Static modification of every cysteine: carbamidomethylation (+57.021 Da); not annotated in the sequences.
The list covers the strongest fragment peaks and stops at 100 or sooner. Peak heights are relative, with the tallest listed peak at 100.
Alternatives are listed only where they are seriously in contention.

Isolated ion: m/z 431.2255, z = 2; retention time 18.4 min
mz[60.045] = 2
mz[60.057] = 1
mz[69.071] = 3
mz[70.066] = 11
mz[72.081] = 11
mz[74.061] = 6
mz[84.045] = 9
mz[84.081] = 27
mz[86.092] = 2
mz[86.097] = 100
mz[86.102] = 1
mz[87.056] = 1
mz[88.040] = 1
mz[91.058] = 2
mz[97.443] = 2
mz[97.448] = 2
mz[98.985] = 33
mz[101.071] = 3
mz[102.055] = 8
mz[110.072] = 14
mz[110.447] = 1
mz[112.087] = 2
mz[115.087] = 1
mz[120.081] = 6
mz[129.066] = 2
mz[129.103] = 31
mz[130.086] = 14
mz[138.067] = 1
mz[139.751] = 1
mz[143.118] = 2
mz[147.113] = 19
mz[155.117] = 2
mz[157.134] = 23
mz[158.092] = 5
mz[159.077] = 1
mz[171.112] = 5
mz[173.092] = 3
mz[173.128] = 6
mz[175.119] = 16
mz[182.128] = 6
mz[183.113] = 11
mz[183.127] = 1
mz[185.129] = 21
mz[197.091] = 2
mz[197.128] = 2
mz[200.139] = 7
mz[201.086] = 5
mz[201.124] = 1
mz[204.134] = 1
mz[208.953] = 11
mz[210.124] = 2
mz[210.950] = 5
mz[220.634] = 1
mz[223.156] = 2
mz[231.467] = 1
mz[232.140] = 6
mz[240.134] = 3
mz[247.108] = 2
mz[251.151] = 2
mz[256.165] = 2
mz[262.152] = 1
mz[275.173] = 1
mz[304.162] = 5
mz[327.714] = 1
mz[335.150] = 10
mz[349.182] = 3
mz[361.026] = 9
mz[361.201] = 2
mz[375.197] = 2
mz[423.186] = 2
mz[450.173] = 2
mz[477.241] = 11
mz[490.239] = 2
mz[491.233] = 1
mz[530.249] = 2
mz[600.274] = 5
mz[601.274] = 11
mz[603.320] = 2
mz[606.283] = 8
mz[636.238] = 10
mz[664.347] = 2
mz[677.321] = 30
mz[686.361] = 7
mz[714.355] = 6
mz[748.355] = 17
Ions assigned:
m/z 86.097: Imm-L/I
m/z 677.321: y6
m/z 157.134: a2
m/z 185.129: b2
m/z 748.355: y7
m/z 175.119: y1
m/z 477.241: y4
m/z 84.045: Imm-E-H2O
m/z 102.055: Imm-E
m/z 606.283: y5
m/z 158.092: y1-NH3
m/z 101.071: Imm-Q
m/z 349.182: y3
m/z 60.045: Imm-S
m/z 256.165: b3
m/z 112.087: Imm-R-NH3
m/z 262.152: y2
Proposed peptide: IAAEQSSR - confident
Mods: none; Molecular formula: C34H60N12O14; Error: +1.5 ppm; Matched intensity: 41%; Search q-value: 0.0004; Neutral mass: 860.436 Da; Order taken from the database: none

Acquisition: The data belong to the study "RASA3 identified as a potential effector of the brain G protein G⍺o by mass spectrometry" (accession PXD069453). The sample derives from Mus musculus. Conditions of this sample: material: whole brain lysate immunoprecipitate; treatment: anti-Gαo IP, GTPγS; dose: 100 µM nucleotide; extract: gel plug in-gel tryptic digest. Protein cleavage by trypsin. Instrument used: Q Exactive Plus. Fragmentation used: HCD.